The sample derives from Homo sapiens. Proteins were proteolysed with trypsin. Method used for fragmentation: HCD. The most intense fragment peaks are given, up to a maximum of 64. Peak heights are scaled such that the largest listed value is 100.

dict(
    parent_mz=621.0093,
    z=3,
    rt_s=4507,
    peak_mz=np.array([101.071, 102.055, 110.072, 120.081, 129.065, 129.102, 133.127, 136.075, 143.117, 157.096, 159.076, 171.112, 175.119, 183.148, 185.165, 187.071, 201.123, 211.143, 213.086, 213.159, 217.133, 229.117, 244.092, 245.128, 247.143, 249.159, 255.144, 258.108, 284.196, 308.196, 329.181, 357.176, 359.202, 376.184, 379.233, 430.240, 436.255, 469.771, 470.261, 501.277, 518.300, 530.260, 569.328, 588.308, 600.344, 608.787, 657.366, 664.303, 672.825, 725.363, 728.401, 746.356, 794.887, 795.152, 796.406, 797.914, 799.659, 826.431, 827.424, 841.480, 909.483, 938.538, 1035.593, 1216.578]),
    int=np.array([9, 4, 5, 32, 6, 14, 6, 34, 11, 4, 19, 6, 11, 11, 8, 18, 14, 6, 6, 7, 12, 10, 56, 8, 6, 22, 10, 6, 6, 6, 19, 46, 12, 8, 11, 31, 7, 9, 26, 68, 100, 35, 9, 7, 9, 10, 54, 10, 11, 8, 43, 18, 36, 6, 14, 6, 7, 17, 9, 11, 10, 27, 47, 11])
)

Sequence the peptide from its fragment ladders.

Precursor neutral mass is 1860.006 Da (m/z 621.0093, charge state 3+).

y series, C-terminal end first, starting from the mass of water plus a proton (19.018):
y1 175.119: +156.101 = R
y3 359.202: +184.083 = a gap that may be P + S (this step gives no order)
y4 430.240: +71.038 = A
y5 501.277: +71.037 = A
y6 600.344: +99.067 = V
y7 657.366: +57.022 = G
y8 728.401: +71.035 = A
y9 841.480: +113.079 = L/I
y10 938.538: +97.058 = P
y11 1035.593: +97.055 = P
Final y -> MH+: 825.42 = an unread stretch

With a proton (1.007) as the starting point, the b ladder from the N-terminus reads:
b? 187.071: +186.064 = a gap that may be W, or A + D, or E + G (this step gives no order)
b? 244.092: +57.021 = G
b? 357.176: +113.084 = L/I
b? 470.261: +113.085 = L/I
b? 569.328: +99.067 = V
b? 826.431: +257.103 = a gap that may be A + W, or C(+57.02) + P, or E + Q (this step gives no order)

Together the steps give [186.064 Da]GLLV[257.103 Da]PPLAGVAA[184.083 Da]R, with each open stretch written as its mass. L stands for leucine or isoleucine, which have the same mass.

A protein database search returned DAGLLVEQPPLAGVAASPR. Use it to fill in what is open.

186.064 = DA (calculated 186.064)
257.103 = EQ (calculated 257.101)
184.083 = SP (calculated 184.085)
Peptide mass: 1860.011 Da (calculated).

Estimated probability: 99%
Labelled peaks:
175.119: y1
359.202: y3
430.240: y4
501.277: y5
600.344: y6
657.366: y7
728.401: y8
841.480: y9
938.538: y10
469.771: y10++
1035.593: y11
518.300: y11++
187.071: b2
244.092: b3
357.176: b4
470.261: b5
569.328: b6
826.431: b8
255.144: y2-NH3
159.076: a2
329.181: a4
129.065: internal AG
129.102: internal GV-CO
143.117: internal GL-CO
157.096: internal GV
171.112: internal GL
183.148: internal PL-CO
185.165: internal LV-CO
201.123: internal VE-CO
211.143: internal PL
213.159: internal LV
229.117: internal VE
258.108: internal EQ
284.196: internal GLL
308.196: internal PPL
379.233: internal PPLA
436.255: internal QPPL
101.071: immonium Q
102.055: immonium E